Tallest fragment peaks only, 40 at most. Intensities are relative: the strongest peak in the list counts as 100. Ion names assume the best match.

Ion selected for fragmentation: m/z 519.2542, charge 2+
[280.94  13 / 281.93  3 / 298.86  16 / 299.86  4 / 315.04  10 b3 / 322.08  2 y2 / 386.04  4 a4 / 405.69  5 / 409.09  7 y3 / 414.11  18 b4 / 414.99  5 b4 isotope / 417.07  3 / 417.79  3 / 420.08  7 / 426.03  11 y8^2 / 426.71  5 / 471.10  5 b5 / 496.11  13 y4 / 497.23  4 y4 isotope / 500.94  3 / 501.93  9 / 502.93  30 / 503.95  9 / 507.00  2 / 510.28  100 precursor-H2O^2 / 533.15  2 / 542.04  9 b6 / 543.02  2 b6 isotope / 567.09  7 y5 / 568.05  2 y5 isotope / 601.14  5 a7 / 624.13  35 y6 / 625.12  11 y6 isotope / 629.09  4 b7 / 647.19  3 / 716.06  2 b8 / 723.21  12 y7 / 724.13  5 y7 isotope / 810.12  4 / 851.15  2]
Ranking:
* GEQVGASSFR [99%]
Mods: none; Chemical formula: C43H68N14O16; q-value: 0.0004; From protein: Sulfurtransferase (KP509_14G038900, A0A8T2T8R1); Location: 254-263; Observed mass: 1036.494 Da; Order not fixed by the main ion series: G1-E2, F9-R10

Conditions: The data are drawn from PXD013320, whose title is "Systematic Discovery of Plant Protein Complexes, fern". Sampled organism(s): Ceratopteris richardii. Conditions of this sample: run type: fraction series; material: frond extract; extract: native extract, size exclusion chromatography. Digestion protease: trypsin. Instrument of acquisition: Orbitrap Fusion. Fragment m/z values are accurate only to about 0.5.